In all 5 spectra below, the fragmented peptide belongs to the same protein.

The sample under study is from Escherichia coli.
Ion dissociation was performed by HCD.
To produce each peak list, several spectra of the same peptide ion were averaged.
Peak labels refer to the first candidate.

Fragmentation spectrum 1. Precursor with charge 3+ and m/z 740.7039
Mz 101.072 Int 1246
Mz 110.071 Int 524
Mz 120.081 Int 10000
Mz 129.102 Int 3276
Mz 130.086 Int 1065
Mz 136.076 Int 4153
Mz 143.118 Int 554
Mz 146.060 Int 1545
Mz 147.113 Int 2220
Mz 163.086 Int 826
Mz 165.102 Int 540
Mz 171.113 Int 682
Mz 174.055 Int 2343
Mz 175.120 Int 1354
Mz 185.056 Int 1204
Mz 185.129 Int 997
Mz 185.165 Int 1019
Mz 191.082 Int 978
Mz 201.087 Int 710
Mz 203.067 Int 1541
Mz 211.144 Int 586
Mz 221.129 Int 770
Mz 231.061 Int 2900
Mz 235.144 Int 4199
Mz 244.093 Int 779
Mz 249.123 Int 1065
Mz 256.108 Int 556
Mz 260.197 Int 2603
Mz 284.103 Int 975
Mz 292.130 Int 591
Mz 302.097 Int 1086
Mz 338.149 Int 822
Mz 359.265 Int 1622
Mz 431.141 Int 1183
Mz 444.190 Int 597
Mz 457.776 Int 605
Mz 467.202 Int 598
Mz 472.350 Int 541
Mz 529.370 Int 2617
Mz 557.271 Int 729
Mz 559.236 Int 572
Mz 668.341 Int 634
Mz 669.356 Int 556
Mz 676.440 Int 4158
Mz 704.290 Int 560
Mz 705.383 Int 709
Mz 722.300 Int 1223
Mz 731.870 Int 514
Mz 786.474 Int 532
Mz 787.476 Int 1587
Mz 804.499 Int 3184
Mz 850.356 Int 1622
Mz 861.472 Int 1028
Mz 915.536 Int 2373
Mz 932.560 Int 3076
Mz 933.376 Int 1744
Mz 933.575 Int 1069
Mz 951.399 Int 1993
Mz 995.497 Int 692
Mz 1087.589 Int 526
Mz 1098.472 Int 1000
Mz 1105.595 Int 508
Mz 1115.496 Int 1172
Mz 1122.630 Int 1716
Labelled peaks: 101.072 [Q immonium], 120.081 [F immonium], 129.102 [y1-H2O], 130.086 [y1-NH3], 136.076 [Y immonium], 143.118 [int. GL-CO], 147.113 [y1], 171.113 [int. GL], 201.087 [int. AE], 203.067 [a2], 221.129 [int. TF-CO], 231.061 [b2], 249.123 [int. TF], 260.197 [y2], 292.130 [int. YQ], 302.097 [b3], 338.149 [int. FW[+3.9949]], 359.265 [y3], 431.141 [b4], 467.202 [b8-H2O^2+], 472.350 [y4], 529.370 [y5], 559.236 [b5], 676.440 [y6], 704.290 [b6-H2O], 722.300 [b6], 787.476 [y7-NH3], 804.499 [y7], 850.356 [b7], 915.536 [y8-NH3], 932.560 [y8], 933.575 [y8 isotope], 951.399 [b8], 1098.472 [b9], 1105.595 [y9-NH3], 1122.630 [y9]
First choice: DDAEKYQTFW[+3.9949]QQFGLVLK - 0.99

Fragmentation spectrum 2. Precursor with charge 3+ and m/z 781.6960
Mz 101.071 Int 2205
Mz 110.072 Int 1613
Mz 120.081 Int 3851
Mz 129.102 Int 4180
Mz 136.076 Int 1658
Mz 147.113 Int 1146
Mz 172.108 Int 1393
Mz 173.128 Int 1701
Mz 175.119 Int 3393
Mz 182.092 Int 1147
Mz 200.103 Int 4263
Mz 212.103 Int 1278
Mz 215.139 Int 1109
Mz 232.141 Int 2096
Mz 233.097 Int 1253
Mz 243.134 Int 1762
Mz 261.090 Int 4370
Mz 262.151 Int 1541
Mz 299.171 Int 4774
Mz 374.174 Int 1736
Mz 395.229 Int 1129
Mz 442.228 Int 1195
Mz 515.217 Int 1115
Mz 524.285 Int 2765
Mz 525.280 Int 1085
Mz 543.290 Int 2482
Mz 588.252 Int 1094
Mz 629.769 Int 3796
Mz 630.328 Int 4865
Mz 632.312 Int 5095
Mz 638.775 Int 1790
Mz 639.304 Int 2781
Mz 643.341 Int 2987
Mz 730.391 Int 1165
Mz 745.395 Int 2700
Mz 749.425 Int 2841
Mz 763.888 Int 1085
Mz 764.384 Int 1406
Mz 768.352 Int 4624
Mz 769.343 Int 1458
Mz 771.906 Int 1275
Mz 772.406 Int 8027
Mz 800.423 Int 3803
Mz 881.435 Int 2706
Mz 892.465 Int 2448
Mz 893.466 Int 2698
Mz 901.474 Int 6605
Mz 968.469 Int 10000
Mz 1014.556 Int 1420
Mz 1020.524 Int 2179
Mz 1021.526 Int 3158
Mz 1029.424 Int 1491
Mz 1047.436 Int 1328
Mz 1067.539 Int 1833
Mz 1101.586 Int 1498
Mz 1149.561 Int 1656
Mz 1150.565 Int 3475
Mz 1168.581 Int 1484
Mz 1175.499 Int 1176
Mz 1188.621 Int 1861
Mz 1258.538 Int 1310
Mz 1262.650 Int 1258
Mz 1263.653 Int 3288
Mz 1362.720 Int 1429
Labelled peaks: 101.071 [Q immonium], 110.072 [H immonium], 120.081 [F immonium], 136.076 [Y immonium], 172.108 [y3-H2O^2+], 175.119 [y1], 262.151 [y2], 515.217 [b10-H2O^2+], 524.285 [y4], 525.280 [y4 isotope], 588.252 [b11^2+], 629.769 [b12-H2O^2+], 638.775 [b12^2+], 639.304 [y5], 768.352 [y6], 769.343 [y6 isotope], 881.435 [y7], 968.469 [y8], 1029.424 [b10-H2O], 1047.436 [b10], 1067.539 [y9], 1150.565 [y10-H2O], 1168.581 [y10], 1175.499 [b11], 1258.538 [b12-H2O]
First choice: FASTHTDSS[+42.0106]AQTVSLEDYVSR - 0.99

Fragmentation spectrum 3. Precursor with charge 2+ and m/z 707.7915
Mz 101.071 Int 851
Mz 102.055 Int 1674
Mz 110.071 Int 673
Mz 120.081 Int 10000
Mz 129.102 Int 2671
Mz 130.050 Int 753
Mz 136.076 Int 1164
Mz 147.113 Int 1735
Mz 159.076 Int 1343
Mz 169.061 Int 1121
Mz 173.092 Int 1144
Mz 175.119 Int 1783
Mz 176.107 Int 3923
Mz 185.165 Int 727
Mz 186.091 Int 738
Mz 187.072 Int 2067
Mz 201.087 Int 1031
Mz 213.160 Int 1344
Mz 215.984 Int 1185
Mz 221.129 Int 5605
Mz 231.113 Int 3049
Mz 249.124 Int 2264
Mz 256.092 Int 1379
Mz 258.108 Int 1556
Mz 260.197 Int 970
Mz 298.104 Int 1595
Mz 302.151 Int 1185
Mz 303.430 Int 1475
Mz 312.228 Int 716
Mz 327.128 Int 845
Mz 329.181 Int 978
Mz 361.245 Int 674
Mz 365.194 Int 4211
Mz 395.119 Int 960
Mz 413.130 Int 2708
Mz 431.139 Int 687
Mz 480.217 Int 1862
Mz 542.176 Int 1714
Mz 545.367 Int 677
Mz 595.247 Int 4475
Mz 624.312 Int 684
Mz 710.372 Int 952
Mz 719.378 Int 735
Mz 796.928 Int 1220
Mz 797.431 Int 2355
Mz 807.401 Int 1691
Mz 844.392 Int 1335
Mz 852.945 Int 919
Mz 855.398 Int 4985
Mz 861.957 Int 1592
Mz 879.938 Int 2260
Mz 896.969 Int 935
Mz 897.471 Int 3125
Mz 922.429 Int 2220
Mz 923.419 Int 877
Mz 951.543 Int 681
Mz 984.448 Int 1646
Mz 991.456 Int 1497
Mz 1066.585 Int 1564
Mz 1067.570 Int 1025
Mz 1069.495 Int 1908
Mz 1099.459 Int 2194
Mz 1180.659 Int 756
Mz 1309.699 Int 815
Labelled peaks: 102.055 [a1], 120.081 [F immonium], 159.076 [a2], 169.061 [b2-H2O], 175.119 [y1], 187.072 [b2], 298.104 [b3-H2O], 365.194 [y2], 413.130 [b4-H2O], 431.139 [b4], 480.217 [y3], 542.176 [b5-H2O], 595.247 [y4], 855.398 [y6], 984.448 [y7], 1099.459 [y8]
First choice: EGEDEFLDDW[+3.9949]R - 0.99

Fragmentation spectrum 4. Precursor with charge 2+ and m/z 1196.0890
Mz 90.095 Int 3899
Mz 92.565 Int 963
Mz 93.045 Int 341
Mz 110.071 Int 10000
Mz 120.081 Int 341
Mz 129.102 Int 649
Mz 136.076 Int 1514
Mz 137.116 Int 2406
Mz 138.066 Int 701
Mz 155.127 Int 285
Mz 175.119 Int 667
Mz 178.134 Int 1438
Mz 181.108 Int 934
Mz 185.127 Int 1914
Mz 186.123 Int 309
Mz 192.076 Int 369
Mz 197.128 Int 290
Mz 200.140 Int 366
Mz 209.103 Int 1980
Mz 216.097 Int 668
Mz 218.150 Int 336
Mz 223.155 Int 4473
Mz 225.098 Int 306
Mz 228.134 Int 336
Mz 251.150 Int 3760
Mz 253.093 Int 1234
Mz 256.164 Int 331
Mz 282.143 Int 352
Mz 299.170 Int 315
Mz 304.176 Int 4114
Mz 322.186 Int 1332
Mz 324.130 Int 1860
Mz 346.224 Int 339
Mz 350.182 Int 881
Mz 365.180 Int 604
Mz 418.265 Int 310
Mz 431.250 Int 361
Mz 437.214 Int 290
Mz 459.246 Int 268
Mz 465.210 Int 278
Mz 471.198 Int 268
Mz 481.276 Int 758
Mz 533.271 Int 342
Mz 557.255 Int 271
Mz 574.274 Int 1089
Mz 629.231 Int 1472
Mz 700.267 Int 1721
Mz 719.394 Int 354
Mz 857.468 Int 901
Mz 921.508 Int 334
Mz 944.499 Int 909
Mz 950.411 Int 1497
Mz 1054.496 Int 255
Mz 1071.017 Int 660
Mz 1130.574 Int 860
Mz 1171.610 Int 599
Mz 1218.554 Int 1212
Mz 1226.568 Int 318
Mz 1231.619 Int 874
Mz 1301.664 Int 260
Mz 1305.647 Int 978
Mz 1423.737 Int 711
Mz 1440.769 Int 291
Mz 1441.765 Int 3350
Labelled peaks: 110.071 [H immonium], 120.081 [F immonium], 137.116 [y1-H2O], 155.127 [y1], 181.108 [int. AH-CO], 185.127 [int. IA], 209.103 [int. AH], 223.155 [a2], 225.098 [int. SH], 251.150 [b2], 253.093 [int. HD], 304.176 [b3-H2O], 322.186 [b3], 324.130 [int. AHD], 431.250 [a4], 437.214 [int. IAHD], 459.246 [b4], 471.198 [int. AHDF], 574.274 [b5], 857.468 [y7], 944.499 [y8], 950.411 [b8], 1071.017 [y18^2+], 1130.574 [y9], 1231.619 [y10], 1441.765 [y12]
First choice: HIAHDFNDPLTWSHNR[+10.0083]VEGK[+8.0142] - 0.99

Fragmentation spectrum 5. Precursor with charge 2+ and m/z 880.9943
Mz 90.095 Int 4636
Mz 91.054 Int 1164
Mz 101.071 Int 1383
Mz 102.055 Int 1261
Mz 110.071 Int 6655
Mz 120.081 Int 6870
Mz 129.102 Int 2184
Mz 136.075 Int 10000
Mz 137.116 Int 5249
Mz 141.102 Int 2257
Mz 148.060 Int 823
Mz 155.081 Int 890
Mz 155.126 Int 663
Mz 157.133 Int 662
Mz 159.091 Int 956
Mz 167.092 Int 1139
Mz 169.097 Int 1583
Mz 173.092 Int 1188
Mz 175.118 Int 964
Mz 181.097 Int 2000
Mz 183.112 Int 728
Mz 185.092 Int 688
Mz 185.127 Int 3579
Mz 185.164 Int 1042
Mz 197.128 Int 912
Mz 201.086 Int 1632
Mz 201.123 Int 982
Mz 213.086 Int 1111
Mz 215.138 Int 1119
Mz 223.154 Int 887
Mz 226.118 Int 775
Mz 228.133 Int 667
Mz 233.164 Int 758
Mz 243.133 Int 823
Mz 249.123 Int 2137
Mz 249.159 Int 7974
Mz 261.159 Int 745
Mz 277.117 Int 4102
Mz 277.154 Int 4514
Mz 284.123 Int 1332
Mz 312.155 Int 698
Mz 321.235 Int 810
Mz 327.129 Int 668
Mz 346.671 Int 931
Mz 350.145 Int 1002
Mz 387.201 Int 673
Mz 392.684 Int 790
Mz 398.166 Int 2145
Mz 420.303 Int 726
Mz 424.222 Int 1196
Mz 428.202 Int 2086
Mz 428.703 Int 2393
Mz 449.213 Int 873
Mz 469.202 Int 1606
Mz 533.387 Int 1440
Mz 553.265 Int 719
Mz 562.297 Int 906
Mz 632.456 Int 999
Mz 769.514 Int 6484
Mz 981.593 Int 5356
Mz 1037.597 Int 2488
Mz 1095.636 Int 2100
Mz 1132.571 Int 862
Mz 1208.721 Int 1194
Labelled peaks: 102.055 [E immonium], 110.071 [H immonium], 120.081 [F immonium], 136.075 [Y immonium], 185.092 [int. PD-CO], 185.127 [y1], 213.086 [int. PD], 215.138 [int. EL-CO], 228.133 [int. LN], 233.164 [int. IF-CO], 243.133 [int. EL], 249.123 [int. FE-CO], 249.159 [a2], 261.159 [int. IF], 277.117 [int. FE], 277.154 [b2], 321.235 [y2], 327.129 [int. NPD], 350.145 [int. PDH], 420.303 [y3], 424.222 [b3], 449.213 [int. PDHV], 533.387 [y4], 553.265 [b4], 562.297 [int. PDHVL], 632.456 [y5], 769.514 [y6], 981.593 [y8], 1095.636 [y9], 1208.721 [y10]
First choice: YIFELNPDHVLVK[+8.0142]R[+10.0083] - 0.99

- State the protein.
  Chaperone protein HtpG (htpG, P0A6Z3).

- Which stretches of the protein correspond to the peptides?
  EGEDEFLDDWR (182-192), HIAHDFNDPLTWSHNRVEGK (252-271), DDAEKYQTFWQQFGLVLK (366-383), FASTHTDSSAQTVSLEDYVSR (402-422), YIFELNPDHVLVKR (566-579).

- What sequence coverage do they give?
  13% of the sequence (84 out of 624 residues).